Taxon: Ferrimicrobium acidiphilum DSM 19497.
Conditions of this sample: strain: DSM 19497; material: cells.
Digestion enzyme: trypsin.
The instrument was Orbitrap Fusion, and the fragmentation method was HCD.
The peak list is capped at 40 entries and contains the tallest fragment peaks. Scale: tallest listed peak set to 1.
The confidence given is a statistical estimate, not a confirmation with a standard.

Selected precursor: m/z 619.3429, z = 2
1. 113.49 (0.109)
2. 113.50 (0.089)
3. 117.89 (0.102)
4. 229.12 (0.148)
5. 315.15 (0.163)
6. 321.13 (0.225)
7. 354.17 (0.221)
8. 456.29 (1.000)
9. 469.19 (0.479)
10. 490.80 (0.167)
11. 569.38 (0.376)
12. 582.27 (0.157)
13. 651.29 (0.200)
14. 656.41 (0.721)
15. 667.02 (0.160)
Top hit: (-17.03)-QELDLSIPAIR (confidence 99%)
Precursor mass error: -0.1 ppm
Intensity explained: 76%
From protein: 3',5'-cyclic adenosine monophosphate phosphodiesterase CpdA (cpdA, A0A0D8FXV5)
Taxon: Ferrimicrobium acidiphilum
Neutral mass: 1236.671 Da
Stretches of unproven order: Q1-L3, P8-R11
Fragment ions:
int LD 229.12
b3 354.17
y4 456.29
b4 469.19
y5 569.38
b5 582.27
b6-H2O 651.29
y6 656.41